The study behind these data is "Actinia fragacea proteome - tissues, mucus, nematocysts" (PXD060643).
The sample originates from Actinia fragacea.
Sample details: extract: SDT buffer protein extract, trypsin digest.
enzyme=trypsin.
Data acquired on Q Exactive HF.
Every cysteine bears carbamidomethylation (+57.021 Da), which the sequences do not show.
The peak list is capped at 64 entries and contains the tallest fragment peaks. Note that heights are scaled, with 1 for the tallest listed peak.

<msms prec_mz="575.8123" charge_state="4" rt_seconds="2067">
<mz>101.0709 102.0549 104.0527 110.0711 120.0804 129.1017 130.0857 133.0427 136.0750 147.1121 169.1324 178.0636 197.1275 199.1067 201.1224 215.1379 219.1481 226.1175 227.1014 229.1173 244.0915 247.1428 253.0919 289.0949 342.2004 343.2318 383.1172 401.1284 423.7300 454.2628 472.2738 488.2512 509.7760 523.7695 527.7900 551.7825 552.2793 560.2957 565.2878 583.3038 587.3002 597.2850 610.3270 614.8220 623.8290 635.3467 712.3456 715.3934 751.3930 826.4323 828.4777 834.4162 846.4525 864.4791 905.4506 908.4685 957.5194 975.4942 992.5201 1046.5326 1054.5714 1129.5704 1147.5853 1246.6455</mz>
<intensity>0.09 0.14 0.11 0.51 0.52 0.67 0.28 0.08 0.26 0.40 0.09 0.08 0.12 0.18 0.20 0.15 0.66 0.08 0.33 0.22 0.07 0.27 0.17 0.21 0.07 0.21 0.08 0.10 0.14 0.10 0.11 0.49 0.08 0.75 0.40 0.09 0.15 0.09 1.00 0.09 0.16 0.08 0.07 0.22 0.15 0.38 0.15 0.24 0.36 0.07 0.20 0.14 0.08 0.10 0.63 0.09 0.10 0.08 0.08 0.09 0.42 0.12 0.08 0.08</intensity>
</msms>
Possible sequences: {"HDLRPGAVEATVPEIKDEPVK": "99%"}
PTMs: none
Calculated monoisotopic mass: 2299.2172 Da
Intensity explained: 63%
Backbone bonds with an ion: 13 of 20
Protein match: transketolase (LOC116305455, A0A6P8IW28)
Protein positions: 286-306
Residues the ladder does not order: H1-D2, L3-V8, P19-V20
Assignments: 147.1121 y1, 343.2318 y3, 472.2738 y4, 587.3002 y5, 715.3934 y6, 828.4777 y7, 957.5194 y8, 1054.5714 y9, 527.7900 y9²⁺, 253.0919 b2, 846.4525 b8, 423.7300 b8²⁺, 975.4942 b9, 488.2512 b9²⁺, 1046.5326 b10, 523.7695 b10²⁺, 1147.5853 b11, 1246.6455 b12, 623.8290 b12²⁺, 129.1017 y1-H2O, 130.0857 y1-NH3, 454.2628 y4-H2O, 1129.5704 b11-H2O, 565.2878 b11-H2O²⁺, 614.8220 b12-H2O²⁺, 169.1324 internal VP-CO, 197.1275 internal VP, 199.1067 internal PE-CO, 201.1224 internal TV, 226.1175 internal PGA, 227.1014 internal PE, 229.1173 internal DL, 583.3038 internal PEIKD, 712.3456 internal PEIKDE, 102.0549 immonium E, 110.0711 immonium H